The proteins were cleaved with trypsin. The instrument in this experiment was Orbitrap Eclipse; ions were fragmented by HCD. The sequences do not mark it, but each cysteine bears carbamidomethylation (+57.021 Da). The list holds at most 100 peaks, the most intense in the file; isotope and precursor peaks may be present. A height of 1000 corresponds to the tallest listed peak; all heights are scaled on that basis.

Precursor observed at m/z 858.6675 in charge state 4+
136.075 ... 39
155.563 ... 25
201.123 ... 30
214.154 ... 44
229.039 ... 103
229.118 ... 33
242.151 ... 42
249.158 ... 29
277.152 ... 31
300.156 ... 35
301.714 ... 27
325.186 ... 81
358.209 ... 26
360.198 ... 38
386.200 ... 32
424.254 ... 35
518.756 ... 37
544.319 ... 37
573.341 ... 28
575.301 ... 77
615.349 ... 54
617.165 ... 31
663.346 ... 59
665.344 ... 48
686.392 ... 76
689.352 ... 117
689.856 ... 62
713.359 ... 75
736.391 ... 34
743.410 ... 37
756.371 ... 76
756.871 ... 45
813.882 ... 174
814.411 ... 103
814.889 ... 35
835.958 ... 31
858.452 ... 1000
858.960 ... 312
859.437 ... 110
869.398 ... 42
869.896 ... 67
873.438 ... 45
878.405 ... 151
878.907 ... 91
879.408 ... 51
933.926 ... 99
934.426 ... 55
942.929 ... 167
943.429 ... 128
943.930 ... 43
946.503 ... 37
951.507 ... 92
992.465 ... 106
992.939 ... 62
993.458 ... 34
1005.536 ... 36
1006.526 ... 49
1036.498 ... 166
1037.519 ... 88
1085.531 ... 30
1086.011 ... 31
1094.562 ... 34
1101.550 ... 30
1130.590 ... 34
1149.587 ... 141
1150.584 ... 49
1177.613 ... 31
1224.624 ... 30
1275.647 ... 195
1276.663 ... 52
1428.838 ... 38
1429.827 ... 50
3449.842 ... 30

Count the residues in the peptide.
31 residues long.

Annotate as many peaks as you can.
y15 2+	813.882
y17 2+	942.929
b9	1036.498
y16 2+	878.405
b10	1149.587
y17 2+ iso1	943.429
b12 2+	689.352
y18 2+	992.465
y17-H2O 2+	933.926
y9	951.507
y16 2+ iso1	878.907
b10 2+	575.301
y7	686.392
y14 2+	756.371
b6	713.359
y16-NH3 2+	869.896
b12 2+ iso1	689.856
y12 2+	663.346
y17-H2O 2+ iso1	934.426
y6	615.349
y16 2+ iso2	879.408
b10 iso1	1150.584
int(PPEILD)	665.344
y14 2+ iso1	756.871
y17 2+ iso2	943.930
y16-H2O 2+	869.398
int(ALG)	242.151
Y immonium	136.075
y3	360.198
b9 2+	518.756
y5	544.319
int(LDA)	300.156
int(LD)	229.118
b2	277.152
y11	1224.624
int(LD-CO)	201.123
a2	249.158

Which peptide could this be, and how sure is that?
1. YLLDHAPPEILDAVEEN[Deamidated]GETCLHQAAALGQR | 99%

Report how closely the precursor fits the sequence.
Compared with the calculated m/z (858.6689), the error amounts to -1.6 ppm.

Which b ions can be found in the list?
b2, b6, b9, b10 and b12.